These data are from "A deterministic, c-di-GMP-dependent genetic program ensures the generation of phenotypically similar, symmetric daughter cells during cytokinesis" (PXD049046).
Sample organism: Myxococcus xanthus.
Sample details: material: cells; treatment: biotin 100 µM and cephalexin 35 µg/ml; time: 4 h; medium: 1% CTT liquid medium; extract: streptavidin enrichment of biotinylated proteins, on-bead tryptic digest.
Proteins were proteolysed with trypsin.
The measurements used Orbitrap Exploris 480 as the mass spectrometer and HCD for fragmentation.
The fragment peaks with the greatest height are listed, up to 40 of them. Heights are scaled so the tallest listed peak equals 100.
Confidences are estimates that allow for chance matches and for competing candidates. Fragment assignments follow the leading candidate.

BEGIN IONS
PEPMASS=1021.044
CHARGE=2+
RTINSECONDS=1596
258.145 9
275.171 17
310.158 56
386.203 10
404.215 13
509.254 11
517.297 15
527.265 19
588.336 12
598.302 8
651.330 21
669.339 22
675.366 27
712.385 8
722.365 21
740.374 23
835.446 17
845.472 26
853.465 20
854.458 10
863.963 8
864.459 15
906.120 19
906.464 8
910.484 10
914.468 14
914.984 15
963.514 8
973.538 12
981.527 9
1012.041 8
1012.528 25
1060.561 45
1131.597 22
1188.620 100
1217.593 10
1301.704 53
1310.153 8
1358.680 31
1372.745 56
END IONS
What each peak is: 1188.62 y12 | 1372.75 y14 | 1301.70 y13 | 1060.56 y10 | 675.37 y6 | 845.47 y8 | 1012.53 precursor-17^2 | 740.37 b6 | 669.34 b5 | 1131.60 y11 | 651.33 b5-18 | 722.37 b6-18 | 853.47 b7 | 527.27 internal ATK(bio) | 835.45 b7-18 | 275.17 y2 | 517.30 y4 | 864.46 y15^2 M+1 | 404.22 y3 | 973.54 y9 | 588.34 y5 | 509.25 internal ATK(bio)-18 | 386.20 y3-18 | 910.48 b8 | 258.15 y2-17 | 981.53 b9 | 1012.04 precursor-18^2 | 598.30 internal AATK(bio) | 863.96 y15^2 | 712.39 a6 | 963.51 b9-18
Top hit: AAATK(bio)ALGASQGLSALEQK
Assignment confidence: 0.90
Chemical formula: C87H149N25O29S | Theoretical neutral mass: 2040.0674 Da | Share of listed intensity explained: 80% | From protein: Uncharacterized protein (BHS09_11790, A0A4Y6BMN2) | Position in protein: 9-27 | Termini: one end was not made by the enzyme